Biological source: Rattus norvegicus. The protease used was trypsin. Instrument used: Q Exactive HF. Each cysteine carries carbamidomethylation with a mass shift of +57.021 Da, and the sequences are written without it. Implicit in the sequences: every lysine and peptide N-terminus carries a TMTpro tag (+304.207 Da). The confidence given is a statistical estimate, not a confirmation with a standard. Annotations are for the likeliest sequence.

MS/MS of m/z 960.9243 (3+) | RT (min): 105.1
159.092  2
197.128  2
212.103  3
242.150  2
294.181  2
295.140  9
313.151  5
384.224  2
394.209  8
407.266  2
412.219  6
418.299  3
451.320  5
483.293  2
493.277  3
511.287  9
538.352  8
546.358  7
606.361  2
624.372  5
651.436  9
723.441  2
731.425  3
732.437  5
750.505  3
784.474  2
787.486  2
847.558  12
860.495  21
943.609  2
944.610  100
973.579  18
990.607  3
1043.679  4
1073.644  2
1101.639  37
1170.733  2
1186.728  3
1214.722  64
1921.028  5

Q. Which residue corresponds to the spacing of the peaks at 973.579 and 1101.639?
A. Peak-to-peak difference 128.060; matches glutamine (Q), residue mass 128.059.

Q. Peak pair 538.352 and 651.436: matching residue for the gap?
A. Subtraction gives 113.084, which matches the residue mass of leucine or isoleucine (L/I) (113.084).

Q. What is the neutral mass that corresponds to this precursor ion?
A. 2879.751 Da; that is (m/z − 1.00728) times 3.

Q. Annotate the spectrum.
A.
* 451.320 = y1 +K
* 538.352 = y2 +S
* 651.436 = y3 +L
* 750.505 = y4 +V
* 847.558 = y5 +P
* 944.610 = y6 +P
* 1043.679 = y7 +V
* 418.299 = b1 +L
* 546.358 = b2 +Q
* 732.437 = b3 +W
* 860.495 = b4 +Q
* 973.579 = b5 +L
* 1101.639 = b6 +Q
* 1214.722 = b7 +I
* 1073.644 = a6
* 1186.728 = a7
* 197.128 = internal VP
* 212.103 = internal PGG
* 242.150 = internal QL
* 294.181 = internal VPP
* 313.151 = internal PGGT
* 407.266 = internal LVPP
* 412.219 = internal PGGTV
* 483.293 = internal QLQI
* 511.287 = internal PGGTVV
* 159.092 = immonium W

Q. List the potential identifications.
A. LQWQLQIPGGTVVLVPPVLSK
Match probability: 99%

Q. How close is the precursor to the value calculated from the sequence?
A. The calculated m/z equals 960.9239; accordingly, the error equals +0.5 ppm.